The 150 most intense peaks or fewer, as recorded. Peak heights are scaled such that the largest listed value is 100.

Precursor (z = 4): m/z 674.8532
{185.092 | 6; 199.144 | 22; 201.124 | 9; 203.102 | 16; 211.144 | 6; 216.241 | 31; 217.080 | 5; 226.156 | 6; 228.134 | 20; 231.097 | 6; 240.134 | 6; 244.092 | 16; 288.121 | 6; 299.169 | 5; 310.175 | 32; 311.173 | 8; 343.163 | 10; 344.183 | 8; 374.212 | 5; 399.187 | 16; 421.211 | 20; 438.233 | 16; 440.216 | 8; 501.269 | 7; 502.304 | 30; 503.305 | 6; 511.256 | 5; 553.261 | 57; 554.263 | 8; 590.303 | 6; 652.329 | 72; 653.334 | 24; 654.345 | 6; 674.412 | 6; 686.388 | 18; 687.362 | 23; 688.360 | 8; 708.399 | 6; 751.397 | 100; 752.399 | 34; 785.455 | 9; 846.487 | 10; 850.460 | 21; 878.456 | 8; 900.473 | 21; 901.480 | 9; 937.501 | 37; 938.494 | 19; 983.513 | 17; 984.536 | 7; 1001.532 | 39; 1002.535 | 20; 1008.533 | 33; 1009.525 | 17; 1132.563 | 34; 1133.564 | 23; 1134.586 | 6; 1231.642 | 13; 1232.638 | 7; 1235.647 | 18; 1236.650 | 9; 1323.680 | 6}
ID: KPIYPSVDTMVTEGGLASVVVDQYK
Conf.: near certain, 99%
Alternatives: none close
Elemental formula: C121H194N28O39S | Calculated monoisotopic mass: 2695.3779 Da | Precursor error: +2.2 ppm | Explained intensity: 82% | Bonds covered: 17 of 24 | Organism: Streptococcus mutans | Neutral mass: 2695.384 Da | Residues whose order the peaks leave open: K1-P2, I3-Y4, P5-S6, T12-E13, G14-L16, Y24-K25
Peak assignments: 310.175 y2 | 438.233 y3 | 553.261 y4 | 652.329 y5 | 751.397 y6 | 850.460 y7 | 937.501 y8 | 1008.533 y9 | 1235.647 y12 | 226.156 b2 | 502.304 b4 | 686.388 b6 | 785.455 b7 | 900.473 b8 | 1001.532 b9 | 501.269 b9 2+ | 1132.563 b10 | 1231.642 b11 | 421.211 y3-NH3 | 983.513 b9-H2O | 185.092 PS internal | 199.144 VV internal | 201.124 VT internal | 203.102 TE-CO internal | 211.144 PI internal | 217.080 DT internal | 228.134 GGL internal | 231.097 TE internal | 244.092 DQ internal | 288.121 TEG internal | 299.169 GGLA internal | 343.163 VDQ internal | 399.187 PSVD internal | 503.305 b4 iso1 | 554.263 y4 iso1 | 653.334 y5 iso1 | 752.399 y6 iso1 | 901.480 b8 iso1 | 1002.535 b9 iso1 | 1133.564 b10 iso1 | 1232.638 b11 iso1 | 1236.650 y12 iso1

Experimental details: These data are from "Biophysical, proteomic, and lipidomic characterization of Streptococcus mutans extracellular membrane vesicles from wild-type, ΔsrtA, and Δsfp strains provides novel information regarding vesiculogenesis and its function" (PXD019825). This one is from Streptococcus mutans serotype C. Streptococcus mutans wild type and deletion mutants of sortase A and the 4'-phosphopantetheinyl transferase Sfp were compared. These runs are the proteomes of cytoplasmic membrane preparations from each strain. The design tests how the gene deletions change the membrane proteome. Sample details: material: cytoplasmic membrane; medium: Terleckyj defined medium; genotype: srtA deletion. Cleavage enzyme: trypsin. MS/MS acquired on Q Exactive HF.